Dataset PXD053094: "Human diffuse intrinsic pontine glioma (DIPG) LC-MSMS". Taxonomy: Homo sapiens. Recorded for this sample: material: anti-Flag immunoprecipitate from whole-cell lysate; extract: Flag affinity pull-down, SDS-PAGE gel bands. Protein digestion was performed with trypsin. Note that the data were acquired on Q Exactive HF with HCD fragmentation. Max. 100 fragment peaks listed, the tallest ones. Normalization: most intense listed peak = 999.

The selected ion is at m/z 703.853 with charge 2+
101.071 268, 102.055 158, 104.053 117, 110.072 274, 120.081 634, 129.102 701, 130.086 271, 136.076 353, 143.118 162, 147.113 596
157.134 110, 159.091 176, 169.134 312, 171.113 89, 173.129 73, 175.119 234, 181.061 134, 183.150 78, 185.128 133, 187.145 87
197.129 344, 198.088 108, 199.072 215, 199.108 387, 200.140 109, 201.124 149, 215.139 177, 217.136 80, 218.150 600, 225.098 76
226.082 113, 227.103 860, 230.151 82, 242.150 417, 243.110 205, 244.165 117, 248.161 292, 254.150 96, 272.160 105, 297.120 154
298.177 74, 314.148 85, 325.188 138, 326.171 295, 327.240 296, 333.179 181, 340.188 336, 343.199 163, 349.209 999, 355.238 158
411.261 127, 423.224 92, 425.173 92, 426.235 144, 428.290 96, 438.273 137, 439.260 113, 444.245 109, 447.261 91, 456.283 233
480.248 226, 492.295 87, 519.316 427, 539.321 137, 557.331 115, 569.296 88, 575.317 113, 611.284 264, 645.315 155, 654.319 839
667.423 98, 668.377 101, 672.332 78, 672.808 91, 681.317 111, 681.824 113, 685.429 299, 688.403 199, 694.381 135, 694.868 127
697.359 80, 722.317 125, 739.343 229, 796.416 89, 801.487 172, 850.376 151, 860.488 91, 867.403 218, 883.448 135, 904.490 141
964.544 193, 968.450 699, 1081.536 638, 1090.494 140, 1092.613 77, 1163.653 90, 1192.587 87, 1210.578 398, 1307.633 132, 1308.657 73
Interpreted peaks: y11^2 (654.319), y1-H2O (129.102), y8 (968.450), y9 (1081.536), imm(F) (120.081), y2 (218.150), y1 (147.113), y10 (1210.578), b2 (197.129), internal-PEL (340.188), a2 (169.134), b3 (326.171), y1-NH3 (130.086), imm(Q) (101.071), y5 (611.284), y6 (739.343), y4 (480.248), y7 (867.403), y3 (333.179), internal-LTQ (343.199), imm(E) (102.055), y11-H2O^2 (645.315), y7-NH3 (850.376), y2-NH3 (201.124), internal-LTQ-H2O (325.188), y11 (1307.633), a4 (411.261), y6-NH3 (722.317), imm(M) (104.053), b4 (439.260), y2-H2O (200.140), b7 (796.416), internal-PELTQ (569.296), a3 (298.177)
Possible peptides:
1. VPELTQQMFDAK [confident]
Molecular formula: C62H99N15O20S
Monoisotopic mass: 1405.6912 Da
Intensity explained: 47%
Observed mass: 1405.691 Da
Specificity: one end was not made by the enzyme
Order taken from the database: none